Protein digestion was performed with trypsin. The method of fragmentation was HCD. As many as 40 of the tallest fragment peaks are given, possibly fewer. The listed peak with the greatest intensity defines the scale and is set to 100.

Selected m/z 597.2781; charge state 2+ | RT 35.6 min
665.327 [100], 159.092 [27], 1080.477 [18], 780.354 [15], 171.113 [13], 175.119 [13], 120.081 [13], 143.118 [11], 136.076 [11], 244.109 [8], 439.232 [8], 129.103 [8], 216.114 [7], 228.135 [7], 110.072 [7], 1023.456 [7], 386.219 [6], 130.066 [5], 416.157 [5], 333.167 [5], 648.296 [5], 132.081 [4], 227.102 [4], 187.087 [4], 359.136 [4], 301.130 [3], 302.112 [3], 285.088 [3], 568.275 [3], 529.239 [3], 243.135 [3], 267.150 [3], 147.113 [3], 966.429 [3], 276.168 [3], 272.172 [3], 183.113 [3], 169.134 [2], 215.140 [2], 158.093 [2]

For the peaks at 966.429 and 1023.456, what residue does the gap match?
The peaks are 57.027 apart, matching glycine (G) with residue mass 57.021.

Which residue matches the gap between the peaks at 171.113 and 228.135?
Between the peaks lies a gap of 57.022, matching glycine (G), for which the residue mass is 57.021.

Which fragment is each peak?
175.12 y1 +R, 276.17 y2 +T, 439.23 y3 +Y, 568.28 y4 +E, 665.33 y5 +P, 333.17 y5^2, 780.35 y6 +D, 966.43 y7 +W, 1023.46 y8 +G, 1080.48 y9 +G, 171.11 b2 +LG, 228.14 b3 +G, 529.24 b5 +WD, 158.09 y1-17, 648.30 y5-17, 143.12 a2, 216.11 int. GW-28, 227.10 int. PE, 244.11 int. GW, 301.13 int. GGW, 302.11 int. WD, 359.14 int. GWD, 416.16 int. GGWD, 136.08 imm(Y), 159.09 imm(W)

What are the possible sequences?
LGGWDPEYTR
Est. probability: 90%
Close rivals: none

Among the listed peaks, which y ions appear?
y1, y2, y3, y4, y5, y6, y7, y8 and y9.

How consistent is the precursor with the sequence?
From the calculated m/z, 597.2829, an error of -8.1 ppm follows.

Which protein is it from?
CS domain-containing protein (LOC123050585, A0A3B5XZH3), residues 315 to 324; the same sequence is also encoded elsewhere (other genes: 2).

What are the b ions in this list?
b2, b3 and b5.